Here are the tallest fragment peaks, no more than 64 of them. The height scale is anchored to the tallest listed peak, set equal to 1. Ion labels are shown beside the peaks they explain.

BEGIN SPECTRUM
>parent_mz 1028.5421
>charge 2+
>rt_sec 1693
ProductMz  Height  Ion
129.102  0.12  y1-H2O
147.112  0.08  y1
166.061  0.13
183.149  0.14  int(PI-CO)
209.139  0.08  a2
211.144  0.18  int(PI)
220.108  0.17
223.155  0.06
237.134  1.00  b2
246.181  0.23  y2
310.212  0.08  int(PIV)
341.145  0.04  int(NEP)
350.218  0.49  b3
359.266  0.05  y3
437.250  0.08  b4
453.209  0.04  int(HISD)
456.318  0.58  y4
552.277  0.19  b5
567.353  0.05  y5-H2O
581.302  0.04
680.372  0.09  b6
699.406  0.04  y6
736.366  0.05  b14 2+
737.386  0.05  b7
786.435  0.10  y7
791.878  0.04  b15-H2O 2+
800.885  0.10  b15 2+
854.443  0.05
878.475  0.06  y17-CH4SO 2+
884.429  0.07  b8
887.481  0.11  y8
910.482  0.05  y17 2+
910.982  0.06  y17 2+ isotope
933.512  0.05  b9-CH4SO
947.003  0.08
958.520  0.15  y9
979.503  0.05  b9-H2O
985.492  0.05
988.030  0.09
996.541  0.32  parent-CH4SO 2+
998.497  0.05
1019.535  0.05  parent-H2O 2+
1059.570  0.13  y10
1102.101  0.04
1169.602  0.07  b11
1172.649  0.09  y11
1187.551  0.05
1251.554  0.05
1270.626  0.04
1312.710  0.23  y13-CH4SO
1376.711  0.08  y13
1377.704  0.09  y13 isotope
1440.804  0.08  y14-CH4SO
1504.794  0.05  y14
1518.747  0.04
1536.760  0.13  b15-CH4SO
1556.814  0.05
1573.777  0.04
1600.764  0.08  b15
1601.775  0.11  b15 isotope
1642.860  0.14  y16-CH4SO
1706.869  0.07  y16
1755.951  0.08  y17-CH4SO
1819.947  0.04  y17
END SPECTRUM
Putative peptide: VHISDKGM(ox)LTATSNEPIVK - 0.99
Mods: oxidation on M8
Calculated mass: 2055.0670 Da
Mass error: +1.3 ppm
Explained intensity: 86%
Order taken from the database: V1-H2

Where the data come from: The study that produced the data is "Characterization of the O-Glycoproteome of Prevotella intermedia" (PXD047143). The analysed material came from Prevotella intermedia ATCC 25611 = DSM 20706. Sample details: strain: ATCC 25611. Protease: trypsin. The mass spectrometer was Orbitrap Fusion Lumos.